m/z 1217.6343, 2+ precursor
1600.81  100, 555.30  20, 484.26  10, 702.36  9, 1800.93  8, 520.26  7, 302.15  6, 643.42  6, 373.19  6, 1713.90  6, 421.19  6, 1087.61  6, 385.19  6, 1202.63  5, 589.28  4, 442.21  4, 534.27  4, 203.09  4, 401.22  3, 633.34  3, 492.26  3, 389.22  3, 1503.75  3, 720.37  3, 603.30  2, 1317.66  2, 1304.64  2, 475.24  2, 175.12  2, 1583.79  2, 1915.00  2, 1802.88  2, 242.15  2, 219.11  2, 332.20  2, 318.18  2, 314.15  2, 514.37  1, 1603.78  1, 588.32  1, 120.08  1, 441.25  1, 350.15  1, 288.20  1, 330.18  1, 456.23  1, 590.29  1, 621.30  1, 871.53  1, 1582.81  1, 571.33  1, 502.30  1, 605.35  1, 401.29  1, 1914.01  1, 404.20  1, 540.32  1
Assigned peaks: 120.08 [F immonium], 175.12 [y1], 203.09 [b2], 219.11 [AF internal], 242.15 [AVA internal], 288.20 [y2], 302.15 [b3], 318.18 [VAF internal], 332.20 [AFI internal], 373.19 [b4], 389.22 [AVAF internal], 401.29 [y3], 492.26 [a5], 514.37 [y4], 520.26 [b5], 605.35 [a6], 633.34 [b6], 643.42 [y5], 702.36 [b7-H2O], 720.37 [b7], 871.53 [y7], 1087.61 [y9], 1202.63 [y10], 1317.66 [y11], 1503.75 [y13], 1582.81 [y14-H2O], 1583.79 [y14-NH3], 1600.81 [y14], 1713.90 [y15], 1800.93 [y16], 1914.01 [y17], 1915.00 [y17 iso1]
Top hit: MAVAFISIPSVDDSELDELIIR at M+1
Chance of being right: 90%
Runners-up: none
PTMs: none
Elemental formula: C108H177N25O36S
Cleavages seen: 17 of 21

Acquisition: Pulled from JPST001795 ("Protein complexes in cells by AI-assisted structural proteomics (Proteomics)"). Taxonomy: Bacillus subtilis subsp. subtilis str. 168. Sample details: strain: 168. The digest was prepared with trypsin. For these measurements the instrument was Q Exactive.